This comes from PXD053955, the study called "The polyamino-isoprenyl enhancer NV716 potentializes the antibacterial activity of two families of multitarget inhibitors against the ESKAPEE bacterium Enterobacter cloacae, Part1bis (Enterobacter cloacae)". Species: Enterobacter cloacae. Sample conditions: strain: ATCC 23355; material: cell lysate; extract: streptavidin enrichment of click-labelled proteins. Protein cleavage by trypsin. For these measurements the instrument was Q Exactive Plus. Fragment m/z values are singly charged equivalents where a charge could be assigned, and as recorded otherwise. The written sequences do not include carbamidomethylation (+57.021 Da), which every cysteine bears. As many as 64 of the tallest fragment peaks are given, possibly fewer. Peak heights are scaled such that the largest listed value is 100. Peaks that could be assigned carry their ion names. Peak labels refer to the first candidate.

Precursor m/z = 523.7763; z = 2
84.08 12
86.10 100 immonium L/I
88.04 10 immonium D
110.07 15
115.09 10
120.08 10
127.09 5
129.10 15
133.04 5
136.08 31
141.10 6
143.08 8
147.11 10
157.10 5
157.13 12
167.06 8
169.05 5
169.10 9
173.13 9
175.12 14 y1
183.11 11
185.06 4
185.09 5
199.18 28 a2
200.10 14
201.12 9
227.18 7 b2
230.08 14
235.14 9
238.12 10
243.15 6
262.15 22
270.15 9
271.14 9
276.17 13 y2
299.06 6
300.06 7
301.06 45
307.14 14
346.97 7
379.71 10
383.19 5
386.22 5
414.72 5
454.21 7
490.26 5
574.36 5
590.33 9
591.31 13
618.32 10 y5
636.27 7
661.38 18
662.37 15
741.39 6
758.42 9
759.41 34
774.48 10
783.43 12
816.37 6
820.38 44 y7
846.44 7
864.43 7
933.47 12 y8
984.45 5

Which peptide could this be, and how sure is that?
IISDLNDTR [95%]

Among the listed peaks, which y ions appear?
y1, y2, y5, y7 and y8.

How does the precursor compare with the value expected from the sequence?
Theoretical m/z = 523.7775, thus error = -2.2 ppm.